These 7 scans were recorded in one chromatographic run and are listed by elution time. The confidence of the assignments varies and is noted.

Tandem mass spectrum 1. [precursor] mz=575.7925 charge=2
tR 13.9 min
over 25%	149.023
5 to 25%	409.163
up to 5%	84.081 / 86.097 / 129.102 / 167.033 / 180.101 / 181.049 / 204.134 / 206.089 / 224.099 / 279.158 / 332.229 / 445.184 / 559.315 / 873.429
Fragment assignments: 84.08 [imm K-NH3], 86.10 [imm L/I], 129.10 [y(1)-H2O], 204.13 [y(2)], 332.23 [y(3)], 873.43 [y(8)-NH3]
Best match: IM(ox)QDSIDKGK
P(correct): 60%
Neutral mass: 1149.570 Da

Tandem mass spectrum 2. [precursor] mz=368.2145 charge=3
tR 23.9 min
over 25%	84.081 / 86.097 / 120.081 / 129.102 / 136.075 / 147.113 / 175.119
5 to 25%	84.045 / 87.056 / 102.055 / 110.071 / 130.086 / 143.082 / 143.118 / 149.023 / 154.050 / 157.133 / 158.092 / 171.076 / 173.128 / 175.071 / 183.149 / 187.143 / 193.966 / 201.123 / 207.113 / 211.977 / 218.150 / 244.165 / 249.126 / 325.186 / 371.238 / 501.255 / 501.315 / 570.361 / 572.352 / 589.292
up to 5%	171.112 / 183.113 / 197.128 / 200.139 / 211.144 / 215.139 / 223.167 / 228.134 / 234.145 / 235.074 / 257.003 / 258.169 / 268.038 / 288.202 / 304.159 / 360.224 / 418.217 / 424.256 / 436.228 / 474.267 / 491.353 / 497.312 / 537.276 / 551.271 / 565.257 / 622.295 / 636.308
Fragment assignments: 84.08 [imm K-NH3], 86.10 [imm L/I], 87.06 [imm N], 129.10 [y(1)-H2O], 130.09 [y(1)-NH3], 147.11 [y(1)], 171.08 [b(2)-CH4SO], 235.07 [b(2)], 325.19 [internal PIN], 360.22 [y(3)], 424.26 [internal PINV], 570.36 [y(5)]
Best match: SM(ox)GIKPINVK
P(correct): 90%
Precursor mass error: +0.0 ppm
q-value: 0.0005
Neutral mass: 1101.622 Da

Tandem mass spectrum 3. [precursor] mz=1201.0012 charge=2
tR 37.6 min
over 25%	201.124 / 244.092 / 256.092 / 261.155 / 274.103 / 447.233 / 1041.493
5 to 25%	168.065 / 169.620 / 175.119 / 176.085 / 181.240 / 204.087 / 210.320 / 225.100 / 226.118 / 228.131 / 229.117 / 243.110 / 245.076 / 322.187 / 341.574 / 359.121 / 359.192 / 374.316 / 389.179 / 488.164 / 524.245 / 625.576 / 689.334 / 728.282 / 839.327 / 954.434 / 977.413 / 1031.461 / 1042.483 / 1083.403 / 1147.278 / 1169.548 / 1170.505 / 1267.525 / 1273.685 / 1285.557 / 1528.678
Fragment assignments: 201.12 [internal DI-CO], 225.10 [internal SH], 229.12 [internal DI], 243.11 [internal NQ], 244.09 [internal NE], 245.08 [internal ED], 256.09 [b(3)-H2O], 261.16 [y(2)], 274.10 [b(3)], 359.12 [internal NED], 447.23 [y(3)], 488.16 [internal NEDE], 689.33 [y(5)], 1041.49 [y(8)], 1285.56 [y(10)]
Best match: ASDINEDENQDESHQNQWNK
P(correct): 90%
Precursor mass error: +1.2 ppm
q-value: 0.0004
Neutral mass: 2399.988 Da

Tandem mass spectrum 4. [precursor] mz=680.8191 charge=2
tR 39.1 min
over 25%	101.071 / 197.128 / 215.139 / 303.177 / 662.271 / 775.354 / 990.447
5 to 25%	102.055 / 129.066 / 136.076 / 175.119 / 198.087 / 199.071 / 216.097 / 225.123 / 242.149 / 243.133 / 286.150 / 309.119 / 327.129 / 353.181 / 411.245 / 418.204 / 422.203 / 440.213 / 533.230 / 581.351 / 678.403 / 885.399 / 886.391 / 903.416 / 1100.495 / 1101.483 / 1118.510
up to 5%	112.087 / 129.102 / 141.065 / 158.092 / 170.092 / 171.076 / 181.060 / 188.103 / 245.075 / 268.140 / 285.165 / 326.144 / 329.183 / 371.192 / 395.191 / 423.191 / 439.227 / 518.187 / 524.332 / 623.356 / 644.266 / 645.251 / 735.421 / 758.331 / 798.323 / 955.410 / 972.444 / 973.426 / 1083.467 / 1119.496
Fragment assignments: 101.07 [imm Q], 102.06 [a(1)], 112.09 [imm R-NH3], 158.09 [y(1)-NH3], 175.12 [y(1)], 188.10 [internal QS-CO], 198.09 [internal QS-H2O], 215.14 [a(2)], 216.10 [internal QS], 225.12 [b(2)-H2O], 242.15 [internal LQ], 243.13 [b(2)], 245.08 [internal ED], 285.17 [y(2)-H2O], 286.15 [y(2)-NH3], 303.18 [y(2)], 329.18 [internal LQS], 353.18 [b(3)-H2O], 371.19 [b(3)], 418.20 [y(3)], 440.21 [b(4)-H2O], 533.23 [y(4)], 644.27 [y(5)-H2O], 645.25 [y(5)-NH3], 662.27 [y(5)], 758.33 [y(6)-NH3], 775.35 [y(6)], 885.40 [y(7)-H2O], 886.39 [y(7)-NH3], 903.42 [y(7)], 972.44 [y(8)-H2O], 973.43 [y(8)-NH3], 990.45 [y(8)], 1100.50 [y(9)-H2O], 1101.48 [y(9)-NH3], 1118.51 [y(9)]
Best match: ELQSQLEDDQR
P(correct): 99%
Precursor mass error: -2.2 ppm
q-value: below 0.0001
Neutral mass: 1359.624 Da

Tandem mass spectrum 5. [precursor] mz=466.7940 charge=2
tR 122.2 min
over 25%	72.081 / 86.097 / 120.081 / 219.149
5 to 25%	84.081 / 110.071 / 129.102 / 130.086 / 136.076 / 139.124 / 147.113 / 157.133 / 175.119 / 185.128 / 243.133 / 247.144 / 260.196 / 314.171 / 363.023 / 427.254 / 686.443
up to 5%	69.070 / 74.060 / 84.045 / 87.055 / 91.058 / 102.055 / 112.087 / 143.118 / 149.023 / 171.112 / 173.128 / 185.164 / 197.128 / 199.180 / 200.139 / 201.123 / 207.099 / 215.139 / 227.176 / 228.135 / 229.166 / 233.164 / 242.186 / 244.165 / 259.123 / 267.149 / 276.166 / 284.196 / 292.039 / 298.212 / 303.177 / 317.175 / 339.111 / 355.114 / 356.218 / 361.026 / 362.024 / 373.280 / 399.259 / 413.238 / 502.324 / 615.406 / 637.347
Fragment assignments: 72.08 [imm V], 84.05 [imm E-H2O], 84.08 [imm K-NH3], 86.10 [imm L/I], 102.06 [imm E], 120.08 [imm F], 129.10 [y(1)-H2O], 130.09 [y(1)-NH3], 143.12 [internal VA-CO], 147.11 [y(1)], 157.13 [internal AL-CO], 171.11 [internal VA], 185.13 [internal AL], 199.18 [internal LL-CO], 215.14 [internal LE-CO], 219.15 [a(2)], 227.18 [internal LL], 242.19 [y(2)-H2O], 243.13 [internal LE], 247.14 [b(2)], 260.20 [y(2)], 284.20 [internal VAL], 314.17 [internal ALE], 356.22 [internal LEL], 373.28 [y(3)], 413.24 [internal VALE], 427.25 [internal ALEL], 502.32 [y(4)], 615.41 [y(5)], 686.44 [y(6)]
Best match: FVALELLK
P(correct): 99%
Precursor mass error: -0.9 ppm
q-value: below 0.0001
Neutral mass: 931.573 Da

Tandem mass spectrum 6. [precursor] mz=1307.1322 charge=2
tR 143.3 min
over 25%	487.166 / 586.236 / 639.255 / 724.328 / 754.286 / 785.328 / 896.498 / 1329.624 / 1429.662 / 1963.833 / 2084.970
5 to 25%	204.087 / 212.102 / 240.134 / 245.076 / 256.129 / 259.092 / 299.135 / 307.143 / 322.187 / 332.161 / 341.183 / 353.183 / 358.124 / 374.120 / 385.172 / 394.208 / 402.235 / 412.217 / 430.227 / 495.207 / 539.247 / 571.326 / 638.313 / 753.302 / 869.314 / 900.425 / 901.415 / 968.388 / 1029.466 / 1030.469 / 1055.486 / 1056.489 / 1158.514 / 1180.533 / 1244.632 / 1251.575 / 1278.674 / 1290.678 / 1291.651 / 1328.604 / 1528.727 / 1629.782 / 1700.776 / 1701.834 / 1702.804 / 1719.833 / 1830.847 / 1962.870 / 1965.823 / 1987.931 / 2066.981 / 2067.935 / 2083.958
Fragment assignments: 212.10 [b(3)-H2O], 256.13 [internal PGT], 299.14 [b(4)-H2O], 322.19 [y(2)], 385.17 [internal PGTE], 402.24 [a(5)], 412.22 [b(5)-H2O], 430.23 [b(5)], 900.43 [y(7)], 1029.47 [y(8)], 1030.47 [y(8) iso1], 1158.51 [y(9)], 1328.60 [y(11)], 1429.66 [y(12)], 1528.73 [y(13)], 1629.78 [y(14)], 1987.93 [y(18)], 2066.98 [y(19)-H2O], 2067.94 [y(19)-NH3], 2084.97 [y(19)]
Best match: ATGSLVPGTEATVTGIEEGQTYEFR
P(correct): 90%
Precursor mass error: -4.1 ppm
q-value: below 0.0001
Neutral mass: 2612.250 Da

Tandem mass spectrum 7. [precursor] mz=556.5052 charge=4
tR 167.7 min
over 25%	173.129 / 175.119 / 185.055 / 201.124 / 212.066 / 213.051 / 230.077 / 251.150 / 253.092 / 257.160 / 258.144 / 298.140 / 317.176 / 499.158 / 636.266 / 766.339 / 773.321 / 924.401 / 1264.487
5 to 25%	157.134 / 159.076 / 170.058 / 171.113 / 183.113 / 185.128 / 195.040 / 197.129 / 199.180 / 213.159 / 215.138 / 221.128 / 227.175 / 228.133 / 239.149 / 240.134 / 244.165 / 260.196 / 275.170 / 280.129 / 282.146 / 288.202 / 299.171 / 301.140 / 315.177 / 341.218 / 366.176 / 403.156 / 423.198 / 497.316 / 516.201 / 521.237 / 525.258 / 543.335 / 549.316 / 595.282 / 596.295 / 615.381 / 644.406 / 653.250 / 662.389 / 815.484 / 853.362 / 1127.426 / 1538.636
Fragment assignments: 212.07 [b(2)-H2O], 213.05 [b(2)-NH3], 230.08 [b(2)], 257.16 [y(2)-H2O], 258.14 [y(2)-NH3], 275.17 [y(2)], 299.17 [internal NLA], 366.18 [internal LHD], 499.16 [internal HDMD], 521.24 [y(4)], 636.27 [y(5)], 773.32 [y(6)], 1538.64 [y(13)]
Best match: DNLASALHDAEEALHDMDQK
P(correct): 90%
Precursor mass error: +0.3 ppm
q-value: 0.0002
Neutral mass: 2221.992 Da

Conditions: Derived from Schistosoma mansoni. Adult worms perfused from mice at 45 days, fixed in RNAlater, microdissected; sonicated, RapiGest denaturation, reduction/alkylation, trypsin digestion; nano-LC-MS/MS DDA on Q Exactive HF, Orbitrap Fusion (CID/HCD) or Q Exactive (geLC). The sample: material: male posterior third (back end); time: adult, 45 days after mouse infection; sex: male. Digestion of the proteins employed trypsin.